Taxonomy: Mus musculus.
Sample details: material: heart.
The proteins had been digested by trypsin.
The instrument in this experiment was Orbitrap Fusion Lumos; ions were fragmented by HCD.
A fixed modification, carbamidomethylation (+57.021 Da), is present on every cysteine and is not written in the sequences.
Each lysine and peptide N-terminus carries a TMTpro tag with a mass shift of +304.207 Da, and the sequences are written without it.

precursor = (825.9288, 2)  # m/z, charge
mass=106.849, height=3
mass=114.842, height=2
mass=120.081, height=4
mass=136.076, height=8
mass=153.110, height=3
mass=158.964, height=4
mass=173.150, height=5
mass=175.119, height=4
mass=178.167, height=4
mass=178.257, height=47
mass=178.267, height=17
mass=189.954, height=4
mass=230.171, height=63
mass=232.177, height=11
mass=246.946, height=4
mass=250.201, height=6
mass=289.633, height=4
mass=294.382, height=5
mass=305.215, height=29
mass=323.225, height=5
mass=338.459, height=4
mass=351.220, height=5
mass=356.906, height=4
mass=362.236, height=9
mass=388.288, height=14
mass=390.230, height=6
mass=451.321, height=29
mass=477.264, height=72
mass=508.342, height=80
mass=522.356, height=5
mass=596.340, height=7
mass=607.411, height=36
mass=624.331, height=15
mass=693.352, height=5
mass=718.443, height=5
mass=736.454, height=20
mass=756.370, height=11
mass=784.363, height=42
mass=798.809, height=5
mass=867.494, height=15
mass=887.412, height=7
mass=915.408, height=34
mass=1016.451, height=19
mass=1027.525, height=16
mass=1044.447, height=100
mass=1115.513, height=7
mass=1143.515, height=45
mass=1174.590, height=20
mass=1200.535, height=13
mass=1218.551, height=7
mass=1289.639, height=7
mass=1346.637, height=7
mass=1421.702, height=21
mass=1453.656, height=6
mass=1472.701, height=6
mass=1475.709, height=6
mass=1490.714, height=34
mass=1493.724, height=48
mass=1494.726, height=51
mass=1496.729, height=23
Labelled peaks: 1044.447 b6, 508.342 y2, 477.264 b2, 1143.515 b7, 784.363 b4, 607.411 y3, 915.408 b5, 305.215 intact tag, 451.321 y1, 1174.590 y7, 736.454 y4, 1016.451 a6, 1027.525 y6, 624.331 b3, 867.494 y5, 1200.535 b8, 756.370 a4, 362.236 b1, 887.412 a5, 1115.513 a7, 596.340 a3, 718.443 y4-H2O, 120.081 F immonium
Call: GDFCMEVGK (confident)
Modified residues: only the fixed ones | Precursor error: +1.7 ppm | Cleavages seen: 8 of 8 | Order taken from the database: none